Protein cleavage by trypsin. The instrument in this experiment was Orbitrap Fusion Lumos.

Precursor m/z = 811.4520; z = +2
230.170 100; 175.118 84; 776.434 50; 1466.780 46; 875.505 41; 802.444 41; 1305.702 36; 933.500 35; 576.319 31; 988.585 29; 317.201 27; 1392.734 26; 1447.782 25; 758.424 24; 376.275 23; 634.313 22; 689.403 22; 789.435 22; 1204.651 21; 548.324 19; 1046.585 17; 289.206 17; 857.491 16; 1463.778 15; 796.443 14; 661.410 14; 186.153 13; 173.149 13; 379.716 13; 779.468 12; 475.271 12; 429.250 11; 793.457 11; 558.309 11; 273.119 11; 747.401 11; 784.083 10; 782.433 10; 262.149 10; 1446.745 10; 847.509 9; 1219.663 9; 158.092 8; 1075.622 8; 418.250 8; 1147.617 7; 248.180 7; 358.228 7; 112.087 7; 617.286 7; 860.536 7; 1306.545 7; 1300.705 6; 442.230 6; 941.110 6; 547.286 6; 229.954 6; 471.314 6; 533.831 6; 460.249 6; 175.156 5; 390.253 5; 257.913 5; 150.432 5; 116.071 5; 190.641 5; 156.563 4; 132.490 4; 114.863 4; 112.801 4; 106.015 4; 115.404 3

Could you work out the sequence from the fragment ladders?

The 2+ precursor at m/z 811.4520 corresponds to a neutral mass of 1620.889 Da.

y series (read from the C-terminus; start 19.018, water plus a proton):
y1 175.118: +156.100 = R
y? 460.249: +285.131 = a gap consistent with E + R, or V + W
y? 547.286: +87.037 = S
y? 634.313: +87.027 = S
y? 747.401: +113.088 = L/I
y? 933.500: +186.099 = a gap consistent with W, or S + V
y? 1046.585: +113.085 = L/I
y? 1204.651: +158.066 = a gap consistent with A + S, or G + T
y? 1305.702: +101.051 = T
The gap from the last y ion to the whole peptide (MH+) is 316.19, which corresponds to S with the terminal +229.16

With a proton (1.007) as the starting point, the b ladder from the N-terminus reads:
b1 317.201: +316.194 = S with the terminal +229.16
b2 418.250: +101.049 = T
b3 475.271: +57.021 = G
b4 576.319: +101.048 = T
b5 689.403: +113.084 = L/I
b6 776.434: +87.031 = S
b7 875.505: +99.071 = V
b8 988.585: +113.080 = L/I
b9 1075.622: +87.037 = S
b11 1219.663: +144.041 = a gap consistent with G + S
b13 1447.782: +228.119 = a gap consistent with D + L/I, or E + V
How far from the last b ion to MH+ minus water? 156.10 = R

Across the two ladders, b 1219.663 to the complement of y 460.249: 57.01 = G

Sequence with mass gaps: (tmt)-STGTLSVLSSG[228.119 Da]R. L is written for L/I.

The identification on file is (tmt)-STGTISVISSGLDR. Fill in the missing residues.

- LD: calculated 228.111, observed 228.119
Its calculated mass is 1620.889 Da, and the precursor gives 1620.889.

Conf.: 99%
Assignments:
| m/z | ion |
|---|---|
| 230.170 | whole tag |
| 175.118 | y1 |
| 776.434 | b6 |
| 875.505 | b7 |
| 802.444 | precursor-H2O++ |
| 1305.702 | y13 |
| 933.500 | y9 |
| 576.319 | b4 |
| 988.585 | b8 |
| 317.201 | b1 |
| 1447.782 | b13 |
| 758.424 | b6-H2O |
| 634.313 | y6 |
| 689.403 | b5 |
| 1204.651 | y12 |
| 548.324 | a4 |
| 1046.585 | y10 |
| 289.206 | a1 |
| 857.491 | b7-H2O |
| 661.410 | a5 |
| 475.271 | b3 |
| 558.309 | b4-H2O |
| 273.119 | y2-NH3 |
| 747.401 | y7 |
| 847.509 | a7 |
| 1219.663 | b11 |
| 158.092 | y1-NH3 |
| 1075.622 | b9 |
| 418.250 | b2 |
| 112.087 | R-NH3 immonium |
| 617.286 | y6-NH3 |
| 547.286 | y5 |
| 460.249 | y4 |
| 390.253 | a2 |